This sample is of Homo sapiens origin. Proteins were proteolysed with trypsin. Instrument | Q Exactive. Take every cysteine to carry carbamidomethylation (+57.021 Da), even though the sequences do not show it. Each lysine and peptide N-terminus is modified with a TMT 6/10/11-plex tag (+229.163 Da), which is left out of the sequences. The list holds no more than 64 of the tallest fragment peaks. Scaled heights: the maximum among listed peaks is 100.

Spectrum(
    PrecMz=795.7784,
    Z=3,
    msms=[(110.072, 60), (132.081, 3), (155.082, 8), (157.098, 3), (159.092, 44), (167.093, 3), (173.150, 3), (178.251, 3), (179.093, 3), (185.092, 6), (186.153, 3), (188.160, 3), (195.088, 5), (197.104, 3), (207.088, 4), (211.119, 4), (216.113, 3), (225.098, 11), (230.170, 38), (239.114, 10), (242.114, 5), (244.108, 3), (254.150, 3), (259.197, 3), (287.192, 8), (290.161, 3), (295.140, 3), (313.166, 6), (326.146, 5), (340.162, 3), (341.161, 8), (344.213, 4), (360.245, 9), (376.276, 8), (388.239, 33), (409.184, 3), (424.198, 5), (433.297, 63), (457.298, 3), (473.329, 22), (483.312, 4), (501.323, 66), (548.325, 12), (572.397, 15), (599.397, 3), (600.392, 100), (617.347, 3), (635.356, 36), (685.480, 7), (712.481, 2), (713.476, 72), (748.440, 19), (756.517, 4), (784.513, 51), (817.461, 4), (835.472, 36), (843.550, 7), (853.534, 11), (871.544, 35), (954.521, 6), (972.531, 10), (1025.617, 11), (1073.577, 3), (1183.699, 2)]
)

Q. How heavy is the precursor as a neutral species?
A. 2384.313 Da; that is (m/z − 1.00728) times 3.

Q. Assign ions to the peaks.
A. 376.28 [y1], 433.30 [y2], 548.33 [y3], 635.36 [y4], 748.44 [y5], 835.47 [y6], 972.53 [y7], 1073.58 [y8], 287.19 [b1], 388.24 [b2], 501.32 [b3], 600.39 [b4], 713.48 [b5], 784.51 [b6], 871.54 [b7], 1025.62 [b9], 617.35 [y4-H2O], 817.46 [y6-H2O], 954.52 [y7-H2O], 483.31 [b3-H2O], 853.53 [b7-H2O], 259.20 [a1], 360.25 [a2], 473.33 [a3], 572.40 [a4], 685.48 [a5], 756.52 [a6], 843.55 [a7], 155.08 [int(PG)], 157.10 [int(SP-CO)], 185.09 [int(SP)], 197.10 [int(HS-CO)], 207.09 [int(HS-H2O)], 211.12 [int(TH-CO)], 216.11 [int(GW-CO)], 225.10 [int(HS)], 239.11 [int(TH)], 242.11 [int(SPG)], 244.11 [int(GW)], 326.15 [int(THS)], 340.16 [int(TTH)], 341.16 [int(PGW)], 110.07 [immonium H], 159.09 [immonium W], 230.17 [cleaved tag]

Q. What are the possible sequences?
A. GTIVLASPGWTTHSISDGK (confident)

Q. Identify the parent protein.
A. Prostaglandin reductase 1 (PTGR1, Q14914), residues 82 to 100.

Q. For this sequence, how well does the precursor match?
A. The calculated m/z is 795.7775, so the error is +1.2 ppm.

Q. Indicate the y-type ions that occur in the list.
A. y1, y2, y3, y4, y5, y6, y7 and y8.

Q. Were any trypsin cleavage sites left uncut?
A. It has none.